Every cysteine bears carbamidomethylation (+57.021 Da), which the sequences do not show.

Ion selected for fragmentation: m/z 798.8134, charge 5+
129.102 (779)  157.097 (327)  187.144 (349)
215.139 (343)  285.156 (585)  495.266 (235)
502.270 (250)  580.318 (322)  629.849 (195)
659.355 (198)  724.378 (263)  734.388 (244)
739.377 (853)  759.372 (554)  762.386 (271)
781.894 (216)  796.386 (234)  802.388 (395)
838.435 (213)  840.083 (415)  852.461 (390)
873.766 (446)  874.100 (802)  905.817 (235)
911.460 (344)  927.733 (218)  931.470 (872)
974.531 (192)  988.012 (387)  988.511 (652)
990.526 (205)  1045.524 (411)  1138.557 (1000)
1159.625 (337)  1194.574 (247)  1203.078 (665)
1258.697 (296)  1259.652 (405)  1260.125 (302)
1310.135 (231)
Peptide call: GVQIQAHPSQLVLTLEGEDLGELDKAMQHISYLNSR (0.99)
Formula: C173H281N49O57S
Calculated mass: 3989.0317 Da
Mass error: -0.3 ppm
Bonds covered: 17 of 35
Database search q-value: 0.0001
Precursor neutral mass: 3989.031 Da
Labelled peaks:
129.102 (779)[a2]  157.097 (327)[b2]  187.144 (349)[internal-LT-CO]
215.139 (343)[internal-LT]  285.156 (585)[b3]  495.266 (235)[y8²⁺]
502.270 (250)[unknown]  580.318 (322)[b11²⁺]  629.849 (195)[b12²⁺]
659.355 (198)[unknown]  724.378 (263)[y12²⁺]  734.388 (244)[unknown]
739.377 (853)[y6]  759.372 (554)[y20³⁺]  762.386 (271)[unknown]
781.894 (216)[y13²⁺]  796.386 (234)[unknown]  802.388 (395)[y21³⁺]
838.435 (213)[y14²⁺]  840.083 (415)[y22³⁺]  852.461 (390)[y7]
873.766 (446)[y23³⁺]  874.100 (802)[y23³⁺ iso1]  905.817 (235)[unknown]
911.460 (344)[y24³⁺]  927.733 (218)[unknown]  931.470 (872)[y16²⁺]
974.531 (192)[unknown]  988.012 (387)[y17²⁺]  988.511 (652)[y17²⁺ iso1]
990.526 (205)[unknown]  1045.524 (411)[y18²⁺]  1138.557 (1000)[y20²⁺]
1159.625 (337)[b11]  1194.574 (247)[y21-NH3²⁺]  1203.078 (665)[y21²⁺]
1258.697 (296)[b12]  1259.652 (405)[unknown]  1260.125 (302)[unknown]
1310.135 (231)[y23²⁺]

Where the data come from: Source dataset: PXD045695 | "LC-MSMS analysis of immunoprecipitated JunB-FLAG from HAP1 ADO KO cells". This sample is of Homo sapiens origin. The study asks whether N-terminal cysteine proteins are acetylated by NatA or oxidised by the oxygen-sensing enzyme ADO. Here, FLAG-tagged JunB was immunoprecipitated from ADO knockout HAP1 cells treated with control siRNA or siRNA against NAA10 or NAA20, with two biological replicates each. The JunB N-terminal acetylation status was then determined by LC-MS/MS. The peptides come from proteins digested with trypsin. Acquisition: HCD on Orbitrap Eclipse.